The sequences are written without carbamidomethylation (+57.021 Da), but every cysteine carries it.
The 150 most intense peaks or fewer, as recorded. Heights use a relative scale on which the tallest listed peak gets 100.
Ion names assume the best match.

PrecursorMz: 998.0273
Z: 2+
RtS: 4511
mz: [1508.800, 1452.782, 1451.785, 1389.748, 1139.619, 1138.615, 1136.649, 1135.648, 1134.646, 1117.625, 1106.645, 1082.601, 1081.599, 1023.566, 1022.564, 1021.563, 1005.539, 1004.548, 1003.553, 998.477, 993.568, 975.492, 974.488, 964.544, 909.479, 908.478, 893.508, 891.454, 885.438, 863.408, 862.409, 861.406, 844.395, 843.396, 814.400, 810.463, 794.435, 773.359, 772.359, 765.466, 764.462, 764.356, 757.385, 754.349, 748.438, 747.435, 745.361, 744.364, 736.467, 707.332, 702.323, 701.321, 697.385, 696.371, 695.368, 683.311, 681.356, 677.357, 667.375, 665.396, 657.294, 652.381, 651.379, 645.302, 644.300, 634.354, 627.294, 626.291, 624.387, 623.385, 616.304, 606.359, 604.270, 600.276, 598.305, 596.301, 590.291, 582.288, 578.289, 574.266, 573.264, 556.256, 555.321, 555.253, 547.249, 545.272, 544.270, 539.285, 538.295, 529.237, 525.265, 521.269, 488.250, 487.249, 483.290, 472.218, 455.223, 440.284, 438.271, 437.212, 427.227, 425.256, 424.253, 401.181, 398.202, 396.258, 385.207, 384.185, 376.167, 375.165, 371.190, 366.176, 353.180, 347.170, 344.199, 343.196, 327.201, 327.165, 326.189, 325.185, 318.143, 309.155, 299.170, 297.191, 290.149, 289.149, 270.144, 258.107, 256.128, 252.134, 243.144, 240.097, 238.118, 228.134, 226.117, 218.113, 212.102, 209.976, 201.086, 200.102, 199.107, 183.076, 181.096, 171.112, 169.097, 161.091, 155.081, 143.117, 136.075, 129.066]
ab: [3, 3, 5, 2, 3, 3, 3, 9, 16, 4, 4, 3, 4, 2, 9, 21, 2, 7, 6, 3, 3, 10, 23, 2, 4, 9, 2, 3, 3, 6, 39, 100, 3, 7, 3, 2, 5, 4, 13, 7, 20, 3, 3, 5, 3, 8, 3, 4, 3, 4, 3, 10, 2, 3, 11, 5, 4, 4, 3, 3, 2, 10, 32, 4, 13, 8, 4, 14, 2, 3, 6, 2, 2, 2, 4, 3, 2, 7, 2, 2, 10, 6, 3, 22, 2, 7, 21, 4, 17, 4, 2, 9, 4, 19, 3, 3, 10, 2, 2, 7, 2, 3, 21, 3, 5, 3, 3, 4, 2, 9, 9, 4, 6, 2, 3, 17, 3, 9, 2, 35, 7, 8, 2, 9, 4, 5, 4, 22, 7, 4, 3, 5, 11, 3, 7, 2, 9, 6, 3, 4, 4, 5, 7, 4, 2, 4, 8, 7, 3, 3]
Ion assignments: [(161.091, "y2+ +AA"), (218.113, "y3+ +G"), (289.149, "y4+ +A"), (487.249, "y6+ +PT"), (544.270, "y7+ +G"), (707.332, "y8+ +Y"), (764.356, "y9+ +G"), (861.406, "y10+ +P"), (974.488, "y11+ +L"), (201.086, "b2+ +EA"), (258.107, "b3+ +G"), (371.190, "b4+ +I"), (539.285, "b6+ +PA"), (596.301, "b7+ +G"), (695.368, "b8+ +V"), (794.435, "b9+ +V"), (908.478, "b10+ +N"), (1021.563, "b11+ +I"), (1134.646, "b12+ +L"), (1451.785, "b15+ +PGY"), (1508.800, "b16+ +G"), (200.102, "y3-H2O+"), (843.396, "y10-H2O+"), (183.076, "b2-H2O+"), (240.097, "b3-H2O+"), (353.180, "b4-H2O+"), (521.269, "b6-H2O+"), (578.289, "b7-H2O+"), (677.357, "b8-H2O+"), (891.454, "b10-NH3+"), (1003.553, "b11-H2O+"), (1117.625, "b12-NH3+"), (343.196, "a4+"), (667.375, "a8+"), (993.568, "a11+"), (1106.645, "a12+"), (129.066, "AG internal"), (143.117, "GI-CO internal"), (155.081, "PG internal"), (169.097, "PA internal"), (171.112, "GI internal"), (181.096, "PT-H2O internal"), (199.107, "PT internal"), (226.117, "PAG internal"), (228.134, "NI internal"), (238.118, "GPT-H2O internal"), (252.134, "PTA-H2O internal"), (256.128, "GPT internal"), (270.144, "PTA internal"), (318.143, "PGY internal"), (325.185, "PAGV internal"), (327.165, "GPTA internal"), (327.201, "VNI internal"), (375.165, "PGYG internal"), (398.202, "PTAGA internal"), (424.253, "PAGVV internal"), (438.271, "NILP internal"), (440.284, "VNIL internal"), (472.218, "PGYGP internal"), (538.295, "PAGVVN internal"), (573.264, "PGYGPT internal"), (136.075, "immonium Y"), (326.189, "PAGV internal isotope"), (344.199, "a4+ isotope"), (376.167, "PGYG internal isotope"), (425.256, "PAGVV internal isotope"), (488.250, "y6+ isotope"), (545.272, "y7+ isotope"), (574.266, "PGYGPT internal isotope"), (696.371, "b8+ isotope"), (844.395, "y10-H2O+ isotope"), (862.409, "y10+ isotope"), (863.408, "y10+ 2nd isotope"), (909.479, "b10+ isotope"), (975.492, "y11+ isotope"), (1004.548, "b11-H2O+ isotope"), (1022.564, "b11+ isotope"), (1023.566, "b11+ 2nd isotope"), (1135.648, "b12+ isotope"), (1136.649, "b12+ 2nd isotope"), (1452.782, "b15+ isotope")]
Plausible peptides:
#1 EAGIPAGVVNILPGYGPTAGAA: near certain
Mods: none
Error: -3.6 ppm
Explained intensity: 65%
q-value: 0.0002
Order taken from the database: E1-A2, P5-A6, P17-T18

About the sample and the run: This one is from Actinia fragacea. Recorded for this sample: extract: SDT buffer protein extract, trypsin digest. The protein sample was treated with trypsin for digestion. Measured on Q Exactive HF.